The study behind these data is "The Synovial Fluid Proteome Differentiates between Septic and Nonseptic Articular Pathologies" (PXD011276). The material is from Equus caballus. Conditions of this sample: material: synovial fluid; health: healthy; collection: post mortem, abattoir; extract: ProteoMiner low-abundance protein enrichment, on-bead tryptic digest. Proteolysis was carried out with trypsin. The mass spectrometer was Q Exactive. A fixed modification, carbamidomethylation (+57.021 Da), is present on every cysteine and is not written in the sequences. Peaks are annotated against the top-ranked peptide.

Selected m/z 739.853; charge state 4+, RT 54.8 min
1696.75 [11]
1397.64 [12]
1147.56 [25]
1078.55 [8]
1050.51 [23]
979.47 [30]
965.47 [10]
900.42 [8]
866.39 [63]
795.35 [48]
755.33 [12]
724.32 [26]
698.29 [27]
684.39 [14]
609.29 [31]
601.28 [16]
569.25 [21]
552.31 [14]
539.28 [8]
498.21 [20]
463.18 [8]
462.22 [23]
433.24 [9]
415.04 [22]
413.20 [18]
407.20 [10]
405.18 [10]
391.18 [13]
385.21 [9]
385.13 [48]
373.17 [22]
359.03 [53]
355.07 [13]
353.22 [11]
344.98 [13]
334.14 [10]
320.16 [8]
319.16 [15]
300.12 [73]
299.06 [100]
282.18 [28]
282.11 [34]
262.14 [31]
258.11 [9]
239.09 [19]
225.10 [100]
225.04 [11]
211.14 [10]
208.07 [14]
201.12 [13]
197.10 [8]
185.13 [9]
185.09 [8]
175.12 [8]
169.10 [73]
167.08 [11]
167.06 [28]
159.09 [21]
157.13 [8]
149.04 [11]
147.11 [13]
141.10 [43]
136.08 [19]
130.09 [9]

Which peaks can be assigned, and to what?
y1 (147.11); y2 (262.14); y3 (391.18); y4 (462.22); y5 (609.29); y6 (724.32); y7 (795.35); y8 (866.39); y9 (979.47); y10 (1050.51); y11 (1147.56); b2 (225.10); b3 (385.13); b4 (498.21); b5 (569.25); b6 (698.29); b12 (1397.64); b15 (1696.75); y1-17 (130.09); y3-18 (373.17); a2 (197.10); PA-28 internal (141.10); IA-28 internal (157.13); PS-18 internal (167.08); PA internal (169.10); PS internal (185.09); IA internal (185.13); LP internal (211.14); AAD internal (258.11); PSD-18 internal (282.11); LPA internal (282.18); PSD internal (300.12); ADF internal (334.14); PALA internal (353.22); AADF internal (405.18); DLPS internal (413.20); DFAE internal (463.18); PALAAD internal (539.28)

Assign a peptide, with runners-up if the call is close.
SHCIAEVKEDDLPSDLPALAADFAEDK, almost certain

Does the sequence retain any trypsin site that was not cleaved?
Missed after K8; count 1.